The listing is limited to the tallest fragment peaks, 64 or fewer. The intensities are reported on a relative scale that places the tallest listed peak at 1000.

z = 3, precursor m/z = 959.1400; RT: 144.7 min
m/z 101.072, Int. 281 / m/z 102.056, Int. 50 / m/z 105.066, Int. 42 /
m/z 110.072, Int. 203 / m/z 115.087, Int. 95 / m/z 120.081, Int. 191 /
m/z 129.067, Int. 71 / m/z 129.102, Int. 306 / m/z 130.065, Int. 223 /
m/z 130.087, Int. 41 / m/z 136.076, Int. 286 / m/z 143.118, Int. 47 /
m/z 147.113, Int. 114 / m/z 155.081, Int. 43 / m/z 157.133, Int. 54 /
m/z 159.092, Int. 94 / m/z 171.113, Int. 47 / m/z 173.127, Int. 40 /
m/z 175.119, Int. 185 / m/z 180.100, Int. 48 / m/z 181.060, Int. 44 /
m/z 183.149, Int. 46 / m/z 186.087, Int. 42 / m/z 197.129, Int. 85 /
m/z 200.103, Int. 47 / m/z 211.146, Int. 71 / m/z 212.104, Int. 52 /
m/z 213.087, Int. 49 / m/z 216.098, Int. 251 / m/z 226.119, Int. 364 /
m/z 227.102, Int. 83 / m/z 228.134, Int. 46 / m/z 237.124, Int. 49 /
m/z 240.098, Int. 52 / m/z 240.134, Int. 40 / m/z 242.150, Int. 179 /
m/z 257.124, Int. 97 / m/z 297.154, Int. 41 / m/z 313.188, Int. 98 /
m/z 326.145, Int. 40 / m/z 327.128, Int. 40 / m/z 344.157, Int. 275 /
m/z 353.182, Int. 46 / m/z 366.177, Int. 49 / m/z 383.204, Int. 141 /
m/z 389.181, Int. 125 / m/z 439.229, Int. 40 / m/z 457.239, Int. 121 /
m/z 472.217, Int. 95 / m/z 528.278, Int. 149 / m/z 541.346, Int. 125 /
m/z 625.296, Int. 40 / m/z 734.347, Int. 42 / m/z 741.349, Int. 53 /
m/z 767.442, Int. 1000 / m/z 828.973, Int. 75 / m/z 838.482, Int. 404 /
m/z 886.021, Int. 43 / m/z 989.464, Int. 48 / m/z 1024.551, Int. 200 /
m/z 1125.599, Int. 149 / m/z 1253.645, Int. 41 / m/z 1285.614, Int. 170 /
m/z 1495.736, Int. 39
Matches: {"SQQLAPQYTYAQ(deam)GGQQTWAPERPLVG": 0.30, "SQQLAPQ(deam)YTYAQGGQQTWAPERPLVG": 0.25, "SQQLAPQYTYAQGGQ(deam)QTWAPERPLVG": 0.20, "SQQLAPQYTYAQGGQQTWAPERPLVG as its M+1 isotope": 0.05, "anything else": 0.20}
From protein: Filamin-A (FLNA, P21333); Position in protein: 1754-1779; Protein's organism: Homo sapiens
Matched peaks for the first candidate:
y5: 541.346
y7: 767.442
y8: 838.482
y9: 1024.551
y10: 1125.599
y11: 1253.645
b2: 216.098
b3: 344.157
b4: 457.239
b5: 528.278
b3-H2O: 326.145
b3-NH3: 327.128
b4-H2O: 439.229
b23-H2O++: 1285.614
internal-PL-CO: 183.149
internal-GQ: 186.087
internal-PL: 211.146
internal-PQ: 226.119
internal-PE: 227.102
internal-QL: 242.150
internal-QQ: 257.124
internal-APQ: 297.154
internal-QLA: 313.188
internal-PER: 383.204
internal-PQY: 389.181
imm(Q): 101.072
imm(E): 102.056
imm(Y): 136.076
imm(W): 159.092

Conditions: Taxon: Homo sapiens. Sample conditions: material: peripheral blood mononuclear cells; treatment: inflammatory stimulation; extract: nuclear proteins; method: Q Exactive LC-MS/MS. Precursor fragmentation: HCD.